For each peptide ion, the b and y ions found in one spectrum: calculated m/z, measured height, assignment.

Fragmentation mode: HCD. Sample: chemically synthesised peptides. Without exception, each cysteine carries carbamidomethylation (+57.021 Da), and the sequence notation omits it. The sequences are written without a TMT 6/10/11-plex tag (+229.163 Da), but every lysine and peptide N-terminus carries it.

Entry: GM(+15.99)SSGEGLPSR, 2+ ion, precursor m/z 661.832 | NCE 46
889.437 47 [y9]
851.377 9 [b7]
802.405 73 [y8]
794.355 5 [b6]
715.373 32 [y7]
665.313 5 [b5]
658.352 6 [y6]
529.309 88 [y5]
521.259 3 [b3]
472.288 12 [y4]
434.227 5 [b2]
359.204 62 [y3]
287.192 36 [b1]
262.151 8 [y2]
175.119 100 [y1]

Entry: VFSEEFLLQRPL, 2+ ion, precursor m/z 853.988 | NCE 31
1478.820 10 [b10]
1378.737 9 [y11]
1322.719 4 [b9]
1231.668 6 [y10]
1194.661 6 [b8]
1144.636 3 [y9]
1081.577 14 [b7]
1015.594 8 [y8]
968.493 16 [b6]
886.551 16 [y7]
821.424 26 [b5]
788.440 2 [b11^2]
739.914 19 [b10^2]
739.482 6 [y6]
692.382 16 [b4]
626.398 10 [y5]
563.339 8 [b3]
513.314 10 [y4]
476.307 28 [b2]
385.256 12 [y3]
329.239 100 [b1]
229.155 41 [y2]

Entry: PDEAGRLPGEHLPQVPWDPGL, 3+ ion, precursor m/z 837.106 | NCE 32
1501.796 3 [b12]
1388.712 3 [b11]
1251.653 2 [b10]
1112.571 45 [b18^2]
1055.058 7 [b17^2]
1034.534 2 [y19^2]
968.536 3 [b7]
913.492 87 [b15^2]
863.957 70 [b14^2]
855.452 5 [b6]
827.933 2 [y15^2]
799.928 5 [b13^2]
783.404 3 [y7]
751.402 77 [b12^2]
694.860 38 [b11^2]
684.335 28 [y6]
626.330 7 [b10^2]
571.292 3 [b3]
442.250 12 [b2]
428.230 3 [b6^2]
401.203 23 [y4]
286.176 100 [y3]
189.123 5 [y2]

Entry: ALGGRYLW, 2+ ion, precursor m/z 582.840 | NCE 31
960.583 5 [b7]
864.473 84 [y7]
751.389 56 [y6]
684.435 7 [b5]
528.334 15 [b4]
480.795 100 [b7^2]
471.313 9 [b3]
424.253 49 [b6^2]
414.291 42 [b2]
342.721 93 [b5^2]
318.181 29 [y2]
301.207 53 [b1]
205.097 47 [y1]

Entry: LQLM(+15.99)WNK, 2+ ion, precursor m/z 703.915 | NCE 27
1064.576 29 [y6]
936.517 22 [y5]
823.433 27 [y4]
731.432 29 [b4]
676.398 91 [y3]
584.397 53 [b3]
490.319 31 [y2]
471.313 58 [b2]
376.276 49 [y1]
343.254 100 [b1]

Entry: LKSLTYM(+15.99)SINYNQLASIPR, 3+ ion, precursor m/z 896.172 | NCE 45
1375.733 10 [y12]
1288.701 16 [y11]
1175.617 33 [y10]
1164.739 8 [b6]
1072.595 5 [b14^2]
1061.574 20 [y9]
900.628 21 [b4]
898.510 24 [y8]
787.544 25 [b3]
784.468 16 [y7]
700.512 18 [b2]
699.907 11 [b8^2]
656.409 34 [y6]
582.873 76 [b6^2]
543.325 26 [y5]
501.342 100 [b5^2]
472.288 22 [y4]
450.818 64 [b4^2]
394.276 44 [b3^2]
385.256 18 [y3]
350.760 17 [b2^2]
343.254 39 [b1]
272.172 76 [y2]
175.119 57 [y1]